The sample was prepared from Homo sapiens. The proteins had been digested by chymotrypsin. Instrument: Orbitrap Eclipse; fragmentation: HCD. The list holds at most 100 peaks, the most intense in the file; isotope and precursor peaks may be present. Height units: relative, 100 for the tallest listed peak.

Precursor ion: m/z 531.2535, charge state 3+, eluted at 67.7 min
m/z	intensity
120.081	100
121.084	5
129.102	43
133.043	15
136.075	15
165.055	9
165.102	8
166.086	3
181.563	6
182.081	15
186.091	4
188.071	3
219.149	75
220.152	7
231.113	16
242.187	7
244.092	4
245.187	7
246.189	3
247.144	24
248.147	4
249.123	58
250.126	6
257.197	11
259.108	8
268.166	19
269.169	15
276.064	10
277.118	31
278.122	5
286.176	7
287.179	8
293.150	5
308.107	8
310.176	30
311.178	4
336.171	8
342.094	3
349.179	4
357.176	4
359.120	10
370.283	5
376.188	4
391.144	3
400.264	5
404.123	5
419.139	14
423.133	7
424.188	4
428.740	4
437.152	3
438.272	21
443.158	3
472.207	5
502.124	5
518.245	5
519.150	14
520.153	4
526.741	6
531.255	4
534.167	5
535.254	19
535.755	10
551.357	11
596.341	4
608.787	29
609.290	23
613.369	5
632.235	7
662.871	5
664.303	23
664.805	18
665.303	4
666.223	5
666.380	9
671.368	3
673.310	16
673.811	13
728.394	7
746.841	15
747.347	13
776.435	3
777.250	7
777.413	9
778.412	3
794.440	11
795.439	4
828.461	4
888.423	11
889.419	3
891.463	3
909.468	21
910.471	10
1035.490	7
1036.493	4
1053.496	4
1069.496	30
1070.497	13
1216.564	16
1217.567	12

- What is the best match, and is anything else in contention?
  VFEFC(cam)DQDLKKY
Match probability: 0.99

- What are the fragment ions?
  182.081 y(1), 310.176 y(2), 438.272 y(3), 551.357 y(4), 666.380 y(5), 794.440 y(6), 909.468 y(7), 1069.496 y(8), 535.254 y(8)++, 1216.564 y(9), 608.787 y(9)++, 673.310 y(10)++, 746.841 y(11)++, 247.144 b(2), 376.188 b(3), 293.150 y(2)-NH3, 776.435 y(6)-H2O, 777.413 y(6)-NH3, 891.463 y(7)-H2O, 526.741 y(8)-NH3++, 664.303 y(10)-H2O++, 219.149 a(2), 531.255 precursor+++, 242.187 int LK, 244.092 int DQ, 249.123 int FE-CO, 257.197 int KK, 259.108 int FE-H2O, 276.064 int C(cam)D, 277.118 int FE, 308.107 int FC(cam), 357.176 int QDL, 359.120 int DQD, 370.283 int LKK, 404.123 int C(cam)DQ, 419.139 int EFC(cam)-H2O, 423.133 int FC(cam)D, 424.188 int FEF, 437.152 int EFC(cam), 472.207 int DQDL, 519.150 int C(cam)DQD, 120.081 immonium F, 133.043 immonium C(cam), 136.075 immonium Y, 121.084 immonium F isotope, 220.152 a(2) isotope, 248.147 b(2) isotope, 250.126 int FE-CO isotope, 278.122 int FE isotope, 311.178 y(2) isotope, 520.153 int C(cam)DQD isotope, 535.755 y(8)++ isotope, 609.290 y(9)++ isotope, 664.805 y(10)-H2O++ isotope, 665.303 y(10)-H2O++ 2nd isotope, 673.811 y(10)++ isotope, 747.347 y(11)++ isotope, 778.412 y(6)-NH3 isotope, 795.439 y(6) isotope, 910.471 y(7) isotope, 1070.497 y(8) isotope, 1217.567 y(9) isotope

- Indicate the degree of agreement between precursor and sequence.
  The expected m/z is 531.2536, making the error -0.1 ppm.

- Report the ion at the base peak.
  At m/z 120.081: immonium F, corresponding to the immonium ion of phenylalanine.

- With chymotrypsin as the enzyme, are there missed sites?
  n = 3; after F2, F4 and L9.

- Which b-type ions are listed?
  b2 and b3.